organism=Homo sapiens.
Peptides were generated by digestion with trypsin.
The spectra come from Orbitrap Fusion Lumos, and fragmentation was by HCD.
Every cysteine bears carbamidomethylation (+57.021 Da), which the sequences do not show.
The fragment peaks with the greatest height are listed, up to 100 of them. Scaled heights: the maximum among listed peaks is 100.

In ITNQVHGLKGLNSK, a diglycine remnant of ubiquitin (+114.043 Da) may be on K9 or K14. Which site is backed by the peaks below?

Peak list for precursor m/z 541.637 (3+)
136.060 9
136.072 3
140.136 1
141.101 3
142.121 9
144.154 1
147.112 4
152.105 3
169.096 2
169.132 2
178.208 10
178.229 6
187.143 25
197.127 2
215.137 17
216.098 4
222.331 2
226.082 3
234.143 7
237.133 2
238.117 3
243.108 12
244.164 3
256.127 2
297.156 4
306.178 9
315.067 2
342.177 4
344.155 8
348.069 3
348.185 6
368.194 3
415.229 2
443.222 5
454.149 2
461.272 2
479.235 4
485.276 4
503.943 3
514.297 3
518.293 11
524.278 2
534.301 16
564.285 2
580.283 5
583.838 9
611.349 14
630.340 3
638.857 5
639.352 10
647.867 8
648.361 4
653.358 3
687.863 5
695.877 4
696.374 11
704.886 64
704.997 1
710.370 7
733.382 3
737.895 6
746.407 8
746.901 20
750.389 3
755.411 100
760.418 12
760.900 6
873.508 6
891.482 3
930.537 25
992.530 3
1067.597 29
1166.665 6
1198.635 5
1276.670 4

K9 is the modified position, so the peptide reads ITNQVHGLK(+114.04)GLNSK. Fits K9, not K14: y1 at 147.112, y2 at 234.143 and y5 at 518.293.

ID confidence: 0.99
Peak identities:
- y13^2, 755.411
- y12^2, 704.886
- y9, 1067.597
- a2, 187.143
- y8, 930.537
- y13-NH3^2, 746.901
- b2, 215.137
- y9^2, 534.301
- internal NQ, 243.108
- y5, 518.293
- y12-NH3^2, 696.374
- y11-NH3^2, 639.352
- y10^2, 583.838
- y11^2, 647.867
- y13-H2O^2, 746.407
- internal TNQ, 344.155
- y2, 234.143
- y10, 1166.665
- y3, 348.185
- y7, 873.508
- internal TNQV, 443.222
- y11-H2O^2, 638.857
- internal NQV, 342.177
- y12-H2O^2, 695.877
- internal NQVH, 479.235
- y1, 147.112
- internal TN, 216.098
- b7, 750.389
- y13^3, 503.943
- y4, 461.272
- internal VH, 237.133
- b2-H2O, 197.127